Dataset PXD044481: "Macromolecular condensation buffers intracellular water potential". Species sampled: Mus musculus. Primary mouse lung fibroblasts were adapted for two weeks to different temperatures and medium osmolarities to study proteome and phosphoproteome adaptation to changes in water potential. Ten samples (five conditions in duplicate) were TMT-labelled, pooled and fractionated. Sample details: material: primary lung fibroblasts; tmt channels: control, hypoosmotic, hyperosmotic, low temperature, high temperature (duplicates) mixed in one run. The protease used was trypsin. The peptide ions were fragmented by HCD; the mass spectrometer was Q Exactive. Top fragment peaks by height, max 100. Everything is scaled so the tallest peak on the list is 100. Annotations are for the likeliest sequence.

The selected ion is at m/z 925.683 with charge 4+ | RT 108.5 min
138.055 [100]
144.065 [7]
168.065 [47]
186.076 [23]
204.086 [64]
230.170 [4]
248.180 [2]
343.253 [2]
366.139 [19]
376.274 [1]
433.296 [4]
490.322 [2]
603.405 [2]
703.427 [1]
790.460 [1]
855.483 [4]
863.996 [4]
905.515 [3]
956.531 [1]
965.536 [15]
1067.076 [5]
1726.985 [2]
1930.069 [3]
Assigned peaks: 376.274 = y1 +K(+229.16) | 433.296 = y2 +G | 703.427 = y5 +GNV | 790.460 = y6 +S | 343.253 = b1 +(+229.16)-L | 490.322 = b2 +F | 603.405 = b3 +L | 138.055 = oxonium HexNAc fragment | 144.065 = oxonium HexNAc fragment | 168.065 = oxonium HexNAc-2H2O | 186.076 = oxonium HexNAc-H2O | 204.086 = oxonium HexNAc | 366.139 = oxonium HexHexNAc | 863.996 = Y0^2 | 965.536 = Y1^2 | 1067.076 = Y2^2 | 1726.985 = Y0 | 1930.069 = Y1 | 230.170 = whole tag
Leading candidate: (+229.16)-LFLGNYSGNVGK(+229.16) with an N-glycan of about 1972 Da, composition not settled, taking the precursor as the M+1 isotope peak
Est. probability: 0.90